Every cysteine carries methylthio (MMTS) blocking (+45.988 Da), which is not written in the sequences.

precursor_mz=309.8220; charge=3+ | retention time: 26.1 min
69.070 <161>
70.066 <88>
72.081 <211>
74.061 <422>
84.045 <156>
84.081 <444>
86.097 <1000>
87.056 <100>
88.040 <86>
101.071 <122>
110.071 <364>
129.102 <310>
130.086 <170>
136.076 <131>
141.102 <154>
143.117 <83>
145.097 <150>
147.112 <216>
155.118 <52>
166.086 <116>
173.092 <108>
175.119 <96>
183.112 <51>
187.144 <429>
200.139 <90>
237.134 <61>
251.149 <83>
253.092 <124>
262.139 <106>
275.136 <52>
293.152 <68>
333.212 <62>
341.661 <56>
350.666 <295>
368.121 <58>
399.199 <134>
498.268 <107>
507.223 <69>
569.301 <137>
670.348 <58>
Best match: NIDDHSVK [confident, 98%]
Modified residues: none
Molecular formula: C38H62N12O15
Precursor error: -1.7 ppm
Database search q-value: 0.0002
Protein: AP-1 accessory protein LAA1 (LAA1, P39526)
Order taken from the database: N1-I2, D4-H5, S6-V7
Matched peaks: immonium V 72.081 | y1²⁺ 74.061 | immonium K-NH3 84.081 | immonium L/I 86.097 | a1 87.056 | immonium D 88.040 | immonium H 110.071 | y1-H2O 129.102 | y1-NH3 130.086 | y1 147.112 | a2 200.139 | internal-DH 253.092 | y5²⁺ 293.152 | y3 333.212 | y6-H2O²⁺ 341.661 | y6²⁺ 350.666 | internal-DDH 368.121

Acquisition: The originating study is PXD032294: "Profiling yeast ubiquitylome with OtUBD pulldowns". The sample originates from Saccharomyces cerevisiae. Experimental condition: material: whole cell lysate, affinity pulldown eluate; medium: YPD; time: mid-exponential phase. Digest: trypsin. The data come from Q Exactive.